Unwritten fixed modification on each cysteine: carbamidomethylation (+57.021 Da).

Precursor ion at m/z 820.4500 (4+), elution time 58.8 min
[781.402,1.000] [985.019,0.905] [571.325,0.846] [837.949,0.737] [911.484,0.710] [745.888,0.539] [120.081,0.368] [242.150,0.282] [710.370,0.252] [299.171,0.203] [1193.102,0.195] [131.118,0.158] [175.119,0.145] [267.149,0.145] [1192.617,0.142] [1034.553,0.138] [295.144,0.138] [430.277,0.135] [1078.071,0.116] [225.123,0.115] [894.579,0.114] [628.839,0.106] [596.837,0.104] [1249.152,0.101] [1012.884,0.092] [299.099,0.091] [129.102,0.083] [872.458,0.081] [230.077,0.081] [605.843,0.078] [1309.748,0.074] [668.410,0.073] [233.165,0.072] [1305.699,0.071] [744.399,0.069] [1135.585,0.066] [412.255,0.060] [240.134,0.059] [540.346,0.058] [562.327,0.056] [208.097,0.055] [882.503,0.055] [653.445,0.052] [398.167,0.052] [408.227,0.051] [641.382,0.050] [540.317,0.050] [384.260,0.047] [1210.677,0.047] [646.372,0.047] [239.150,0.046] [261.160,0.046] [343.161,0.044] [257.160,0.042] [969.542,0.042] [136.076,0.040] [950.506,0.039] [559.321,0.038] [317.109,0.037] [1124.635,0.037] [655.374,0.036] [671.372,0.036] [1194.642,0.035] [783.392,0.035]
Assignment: LQGLQKLINDSVFFLAAYDLRQGQEALAR picked at isotope +1, 90%
Protein's organism: Homo sapiens
Ion assignments: 120.081 -> imm. F | 136.076 -> imm. Y | 175.119 -> y1 | 225.123 -> b2-NH3 | 230.077 -> ND internal | 233.165 -> FL-CO internal | 242.150 -> b2 | 257.160 -> QK internal | 261.160 -> FL internal | 267.149 -> FF-CO internal | 295.144 -> FF internal | 299.099 -> NDS-H2O internal | 299.171 -> b3 | 317.109 -> NDS internal | 343.161 -> IND internal | 384.260 -> a4 | 408.227 -> FFL internal | 412.255 -> b4 | 430.277 -> y4 | 540.317 -> b5 | 559.321 -> y5 | 562.327 -> b10++ | 571.325 -> y10++ | 596.837 -> b11-H2O++ | 605.843 -> b11++ | 628.839 -> y11++ | 646.372 -> b12-H2O++ | 655.374 -> b12++ | 668.410 -> b6 | 710.370 -> y12++ | 744.399 -> y7 | 745.888 -> y13++ | 781.402 -> y14++ | 837.949 -> y15++ | 872.458 -> y8 | 894.579 -> b8 | 911.484 -> y16++ | 985.019 -> y17++ | 1012.884 -> y27+++ | 1034.553 -> y18++ | 1078.071 -> y19++ | 1135.585 -> y20++ | 1210.677 -> b11 | 1249.152 -> y22++ | 1305.699 -> y23++ | 1309.748 -> b12

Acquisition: Sampled organism(s): Homo sapiens. Protease for the digest: trypsin. The experiment used HCD for fragmentation.